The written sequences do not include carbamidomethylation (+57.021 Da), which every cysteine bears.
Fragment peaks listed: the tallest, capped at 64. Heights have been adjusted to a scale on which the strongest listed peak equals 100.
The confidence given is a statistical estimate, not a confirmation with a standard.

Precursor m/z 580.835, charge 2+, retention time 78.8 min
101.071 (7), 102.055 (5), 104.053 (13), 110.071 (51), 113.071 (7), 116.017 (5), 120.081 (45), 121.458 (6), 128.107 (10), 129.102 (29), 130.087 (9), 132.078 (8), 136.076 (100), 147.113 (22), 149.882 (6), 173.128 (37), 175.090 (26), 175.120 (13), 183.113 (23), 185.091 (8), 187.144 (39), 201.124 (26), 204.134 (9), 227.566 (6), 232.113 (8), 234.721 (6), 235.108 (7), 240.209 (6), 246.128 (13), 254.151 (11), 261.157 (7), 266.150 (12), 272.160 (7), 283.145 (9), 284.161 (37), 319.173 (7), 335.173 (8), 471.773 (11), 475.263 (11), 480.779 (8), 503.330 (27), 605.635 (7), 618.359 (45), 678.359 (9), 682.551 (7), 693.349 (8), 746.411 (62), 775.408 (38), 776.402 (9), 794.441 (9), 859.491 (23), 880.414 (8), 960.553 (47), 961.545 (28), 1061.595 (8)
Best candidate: VTTLQDSIRK (high)
Modified residues: none; Formula: C49H89N15O17; Monoisotopic mass: 1159.6561 Da; Explained intensity: 42%; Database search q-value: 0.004; Observed mass: 1159.655 Da; Specificity: one end was not made by the enzyme
Fragment annotation: immonium Q (101.071), y1-18 (129.102), y1-17 (130.087), y1 (147.113), a2 (173.128), b2-18 (183.113), b2 (201.124), b3-18 (284.161), y8-18(2+) (471.773), y8(2+) (480.779), y4 (503.330), y5 (618.359), y6 (746.411), y7 (859.491), y8 (960.553), y9 (1061.595)

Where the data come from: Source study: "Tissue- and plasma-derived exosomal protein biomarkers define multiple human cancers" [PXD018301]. The study's record names Homo sapiens and Mus musculus. Experimental condition: material: exosomes from cell culture supernatant; extract: sequential ultracentrifugation, tryptic digest. Proteins were subjected to digestion with trypsin. Fragmentation | HCD.